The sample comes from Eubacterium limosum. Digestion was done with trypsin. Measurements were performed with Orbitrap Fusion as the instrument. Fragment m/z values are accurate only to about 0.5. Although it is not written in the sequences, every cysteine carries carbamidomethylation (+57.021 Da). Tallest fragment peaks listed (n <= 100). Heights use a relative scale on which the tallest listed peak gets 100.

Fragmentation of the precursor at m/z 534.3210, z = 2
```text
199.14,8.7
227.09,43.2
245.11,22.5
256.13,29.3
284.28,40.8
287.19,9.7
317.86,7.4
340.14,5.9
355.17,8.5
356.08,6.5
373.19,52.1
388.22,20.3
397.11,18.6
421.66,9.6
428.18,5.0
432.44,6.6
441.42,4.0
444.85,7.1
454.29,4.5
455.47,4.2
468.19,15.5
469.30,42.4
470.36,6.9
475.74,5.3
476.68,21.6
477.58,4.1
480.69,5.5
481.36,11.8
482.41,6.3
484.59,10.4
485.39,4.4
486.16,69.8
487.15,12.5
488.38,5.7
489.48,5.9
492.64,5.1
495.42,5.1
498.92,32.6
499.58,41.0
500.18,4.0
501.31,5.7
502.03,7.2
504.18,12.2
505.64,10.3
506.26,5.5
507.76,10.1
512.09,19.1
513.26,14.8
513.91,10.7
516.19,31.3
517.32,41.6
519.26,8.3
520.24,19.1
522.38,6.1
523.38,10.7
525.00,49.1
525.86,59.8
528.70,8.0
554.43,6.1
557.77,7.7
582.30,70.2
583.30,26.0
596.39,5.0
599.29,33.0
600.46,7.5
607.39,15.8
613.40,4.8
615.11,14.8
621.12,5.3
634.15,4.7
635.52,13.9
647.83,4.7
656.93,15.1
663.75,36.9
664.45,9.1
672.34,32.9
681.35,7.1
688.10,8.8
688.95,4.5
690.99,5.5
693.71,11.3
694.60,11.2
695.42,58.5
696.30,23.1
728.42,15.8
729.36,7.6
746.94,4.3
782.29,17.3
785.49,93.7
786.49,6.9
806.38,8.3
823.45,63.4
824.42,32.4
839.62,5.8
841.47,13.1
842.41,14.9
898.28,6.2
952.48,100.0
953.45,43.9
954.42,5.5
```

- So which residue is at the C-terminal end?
  Proline, P.

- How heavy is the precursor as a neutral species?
  1066.627 Da, calculated as (m/z − 1.00728) × 2.

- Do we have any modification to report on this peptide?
  Modifications to report: none.

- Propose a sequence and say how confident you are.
  LILEIIQEP [99%]

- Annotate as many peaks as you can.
  245.11 y2 | 373.19 y3 | 486.16 y4 | 599.29 y5 | 728.42 y6 | 841.47 y7 | 227.09 b2 | 340.14 b3 | 469.30 b4 | 582.30 b5 | 695.42 b6 | 823.45 b7 | 952.48 b8 | 468.19 y4-H2O | 806.38 b7-NH3 | 199.14 a2 | 525.00 prec-H2O++ | 470.36 b4 isotope | 487.15 y4 isotope | 583.30 b5 isotope | 600.46 y5 isotope | 696.30 b6 isotope | 729.36 y6 isotope | 824.42 b7 isotope | 953.45 b8 isotope